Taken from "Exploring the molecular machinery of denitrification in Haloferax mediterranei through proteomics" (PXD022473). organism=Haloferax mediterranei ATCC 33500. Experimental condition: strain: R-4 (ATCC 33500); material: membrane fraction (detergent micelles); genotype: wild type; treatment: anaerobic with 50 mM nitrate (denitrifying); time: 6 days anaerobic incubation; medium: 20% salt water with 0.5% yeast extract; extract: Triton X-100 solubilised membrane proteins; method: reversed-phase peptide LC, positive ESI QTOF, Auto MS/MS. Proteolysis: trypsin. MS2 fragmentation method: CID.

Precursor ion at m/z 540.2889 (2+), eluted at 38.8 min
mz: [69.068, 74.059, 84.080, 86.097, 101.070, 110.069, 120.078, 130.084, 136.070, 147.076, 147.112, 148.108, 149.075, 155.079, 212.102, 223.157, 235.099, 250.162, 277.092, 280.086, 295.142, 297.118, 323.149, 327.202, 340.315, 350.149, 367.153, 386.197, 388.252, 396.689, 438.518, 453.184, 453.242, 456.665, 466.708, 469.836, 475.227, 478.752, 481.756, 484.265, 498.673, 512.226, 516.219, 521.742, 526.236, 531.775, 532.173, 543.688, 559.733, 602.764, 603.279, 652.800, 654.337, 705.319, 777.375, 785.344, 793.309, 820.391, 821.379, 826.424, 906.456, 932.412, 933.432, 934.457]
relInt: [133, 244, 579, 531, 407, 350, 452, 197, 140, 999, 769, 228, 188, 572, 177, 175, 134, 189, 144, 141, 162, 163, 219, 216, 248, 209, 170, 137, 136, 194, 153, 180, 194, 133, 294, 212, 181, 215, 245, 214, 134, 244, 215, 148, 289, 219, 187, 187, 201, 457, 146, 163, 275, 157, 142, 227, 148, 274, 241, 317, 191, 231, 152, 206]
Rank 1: GPVTAAETAIK with a sodium ion in place of a proton (+21.982 Da) (unlocalised), 0.90
Observed mass: 1078.563 Da
Explained peaks: y1 (147.11), K-NH3 immonium (84.08), b2 (155.08), L/I immonium (86.10), y8 (826.42), y6 (654.34), b9 (820.39), T immonium (74.06), p-NH3++ (531.78), y1-NH3 (130.08)